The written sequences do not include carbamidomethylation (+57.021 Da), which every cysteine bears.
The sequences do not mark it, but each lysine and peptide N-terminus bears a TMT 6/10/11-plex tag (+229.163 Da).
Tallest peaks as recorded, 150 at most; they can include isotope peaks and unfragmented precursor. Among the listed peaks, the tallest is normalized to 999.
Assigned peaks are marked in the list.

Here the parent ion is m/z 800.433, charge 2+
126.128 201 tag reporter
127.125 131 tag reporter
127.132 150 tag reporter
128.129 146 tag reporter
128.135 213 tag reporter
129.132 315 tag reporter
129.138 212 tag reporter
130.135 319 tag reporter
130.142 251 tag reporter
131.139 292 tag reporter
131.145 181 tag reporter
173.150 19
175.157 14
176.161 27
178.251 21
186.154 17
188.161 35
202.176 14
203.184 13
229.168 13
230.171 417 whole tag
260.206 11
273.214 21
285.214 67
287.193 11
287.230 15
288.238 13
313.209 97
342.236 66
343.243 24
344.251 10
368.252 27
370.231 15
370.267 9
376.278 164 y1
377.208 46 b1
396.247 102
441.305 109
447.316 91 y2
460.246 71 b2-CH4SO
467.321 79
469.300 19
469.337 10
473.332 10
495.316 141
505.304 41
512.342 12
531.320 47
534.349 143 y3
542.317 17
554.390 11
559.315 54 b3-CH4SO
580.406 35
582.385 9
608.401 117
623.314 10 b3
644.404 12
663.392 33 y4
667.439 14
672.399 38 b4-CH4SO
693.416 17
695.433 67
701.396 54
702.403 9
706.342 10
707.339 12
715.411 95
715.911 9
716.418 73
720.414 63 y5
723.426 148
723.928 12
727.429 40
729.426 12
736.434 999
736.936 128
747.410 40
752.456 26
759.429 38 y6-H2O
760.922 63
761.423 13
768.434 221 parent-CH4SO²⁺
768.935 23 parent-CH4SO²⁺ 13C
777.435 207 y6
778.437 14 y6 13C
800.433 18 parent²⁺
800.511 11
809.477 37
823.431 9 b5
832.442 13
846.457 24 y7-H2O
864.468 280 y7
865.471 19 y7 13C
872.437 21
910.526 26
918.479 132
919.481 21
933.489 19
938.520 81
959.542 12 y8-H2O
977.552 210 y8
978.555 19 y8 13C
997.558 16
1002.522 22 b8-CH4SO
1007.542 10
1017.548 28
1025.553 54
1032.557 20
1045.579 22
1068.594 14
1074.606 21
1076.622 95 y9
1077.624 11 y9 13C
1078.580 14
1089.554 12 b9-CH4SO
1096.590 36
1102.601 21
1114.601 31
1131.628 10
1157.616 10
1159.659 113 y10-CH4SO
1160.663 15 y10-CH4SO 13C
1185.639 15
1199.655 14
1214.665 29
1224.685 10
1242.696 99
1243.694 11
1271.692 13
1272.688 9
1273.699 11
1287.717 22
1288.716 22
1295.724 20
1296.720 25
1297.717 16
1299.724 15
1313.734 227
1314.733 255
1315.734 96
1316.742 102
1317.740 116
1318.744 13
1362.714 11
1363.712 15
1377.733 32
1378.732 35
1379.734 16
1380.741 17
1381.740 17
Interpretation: M[Oxidation]M[Oxidation]VLSGGESAK (prob. 99%)
PTMs: oxidation on M1 and oxidation on M2
Molecular formula: C61[13C]8H120N14[15N]2O22S2
Theoretical neutral mass: 1598.8414 Da
Explained intensity: 49%
Cleavages seen: 10 of 10
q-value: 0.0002
Neutral mass: 1598.851 Da
Stretches of unproven order: none

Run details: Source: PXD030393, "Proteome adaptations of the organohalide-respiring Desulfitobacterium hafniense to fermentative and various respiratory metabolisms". Species of origin: Desulfitobacterium hafniense DCB-2. The sample: strain: DCB-2; material: cells; extract: OFF-Gel peptide fraction; fraction: 07. The peptides result from digestion with trypsin. MS/MS on Orbitrap Fusion Lumos, fragmentation by HCD.